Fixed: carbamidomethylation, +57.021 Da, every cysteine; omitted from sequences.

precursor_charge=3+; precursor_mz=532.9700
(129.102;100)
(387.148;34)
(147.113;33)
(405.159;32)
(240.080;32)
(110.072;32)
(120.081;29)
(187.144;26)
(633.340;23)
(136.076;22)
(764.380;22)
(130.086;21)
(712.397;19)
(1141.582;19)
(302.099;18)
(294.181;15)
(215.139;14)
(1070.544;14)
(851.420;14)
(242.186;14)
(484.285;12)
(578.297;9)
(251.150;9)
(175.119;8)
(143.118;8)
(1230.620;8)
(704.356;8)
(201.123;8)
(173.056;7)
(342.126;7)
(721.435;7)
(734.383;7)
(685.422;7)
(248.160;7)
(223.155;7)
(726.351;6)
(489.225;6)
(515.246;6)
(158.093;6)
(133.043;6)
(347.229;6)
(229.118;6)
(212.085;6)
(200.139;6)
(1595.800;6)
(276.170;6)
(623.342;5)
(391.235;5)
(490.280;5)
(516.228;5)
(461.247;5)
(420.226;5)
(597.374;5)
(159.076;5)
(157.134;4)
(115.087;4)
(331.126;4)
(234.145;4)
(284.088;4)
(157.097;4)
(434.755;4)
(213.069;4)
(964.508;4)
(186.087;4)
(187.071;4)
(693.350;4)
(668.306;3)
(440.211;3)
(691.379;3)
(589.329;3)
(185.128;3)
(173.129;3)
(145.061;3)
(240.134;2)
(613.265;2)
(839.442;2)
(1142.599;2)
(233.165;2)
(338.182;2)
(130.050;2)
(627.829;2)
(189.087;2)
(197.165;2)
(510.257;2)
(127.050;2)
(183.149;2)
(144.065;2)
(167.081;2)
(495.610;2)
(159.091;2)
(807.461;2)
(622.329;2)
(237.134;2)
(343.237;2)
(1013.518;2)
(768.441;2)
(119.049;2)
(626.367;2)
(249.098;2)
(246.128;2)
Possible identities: {"LKTLAGSDVDIHVTK": 0.99}
PTMs: none; Mass error: -0.1 ppm; Explained intensity: 33%; Protein: FAS1 domain-containing protein (NEMVEDRAFT_v1g170371, A7SGF7); Species: Nematostella vectensis; Neutral mass: 1595.888 Da; Order not fixed by the main ion series: L1-K2, S7-V9
Assigned peaks:
- 110.072: imm. H
- 129.102: y_1-H2O
- 130.086: y_1-NH3
- 147.113: y_1
- 242.186: b_2
- 248.160: y_2
- 331.126: internal-AGSD
- 338.182: internal-HVT
- 343.237: b_3
- 347.229: y_3
- 484.285: y_4
- 597.374: y_5
- 627.829: y_12^2
- 712.397: y_6
- 1013.518: y_9
- 1070.544: y_10
- 1141.582: y_11

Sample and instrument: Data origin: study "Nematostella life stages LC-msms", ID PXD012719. The sample was taken from Nematostella vectensis. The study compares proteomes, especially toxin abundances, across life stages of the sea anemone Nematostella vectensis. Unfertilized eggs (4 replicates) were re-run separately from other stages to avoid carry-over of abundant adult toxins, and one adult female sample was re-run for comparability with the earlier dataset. Proteins were digested with trypsin. The instrument in this experiment was Q Exactive. The software merged each recognised isotope cluster into one peak at charge 1.